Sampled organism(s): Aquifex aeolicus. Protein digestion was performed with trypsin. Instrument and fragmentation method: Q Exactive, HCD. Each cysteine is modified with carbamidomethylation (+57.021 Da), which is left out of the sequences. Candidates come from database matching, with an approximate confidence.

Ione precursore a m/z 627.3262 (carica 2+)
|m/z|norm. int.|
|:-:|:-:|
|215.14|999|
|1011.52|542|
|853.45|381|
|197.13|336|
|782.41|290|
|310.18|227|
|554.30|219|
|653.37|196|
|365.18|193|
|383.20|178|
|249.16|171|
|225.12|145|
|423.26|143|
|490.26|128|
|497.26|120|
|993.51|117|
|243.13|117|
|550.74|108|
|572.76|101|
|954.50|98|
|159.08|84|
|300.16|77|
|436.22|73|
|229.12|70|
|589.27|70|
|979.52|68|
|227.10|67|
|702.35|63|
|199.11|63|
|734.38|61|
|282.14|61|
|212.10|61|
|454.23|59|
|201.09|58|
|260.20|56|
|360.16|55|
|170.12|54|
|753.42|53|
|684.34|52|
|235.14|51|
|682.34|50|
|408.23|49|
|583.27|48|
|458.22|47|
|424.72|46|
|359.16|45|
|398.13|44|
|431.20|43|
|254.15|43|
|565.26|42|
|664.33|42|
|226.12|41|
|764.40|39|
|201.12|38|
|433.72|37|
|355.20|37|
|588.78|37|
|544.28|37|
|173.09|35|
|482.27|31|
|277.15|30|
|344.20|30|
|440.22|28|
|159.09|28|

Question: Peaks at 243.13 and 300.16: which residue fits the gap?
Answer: It works out to 57.03, which fits glycine (G) (residue mass 57.02).

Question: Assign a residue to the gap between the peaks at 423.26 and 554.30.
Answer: For a gap of 131.04, the match is methionine (M), with residue mass 131.04.

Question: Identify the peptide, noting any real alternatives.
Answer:
1) EIGTAEVMLYK, very high

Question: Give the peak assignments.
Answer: 310.18 y2 +YK, 423.26 y3 +L, 554.30 y4 +M, 653.37 y5 +V, 782.41 y6 +E, 853.45 y7 +A, 954.50 y8 +T, 1011.52 y9 +G, 243.13 b2 +EI, 300.16 b3 +G, 764.40 y6-18, 993.51 y9-18, 497.26 y9-18^2, 225.12 b2-18, 282.14 b3-18, 383.20 b4-18, 454.23 b5-18, 583.27 b6-18, 682.34 b7-18, 215.14 a2, 159.08 internal GT, 173.09 internal TA, 201.09 internal AE, 201.12 internal EV-28, 229.12 internal EV, 249.16 internal LY-28, 277.15 internal LY, 344.20 internal VML, 359.16 internal GTAE, 360.16 internal EVM, 431.20 internal AEVM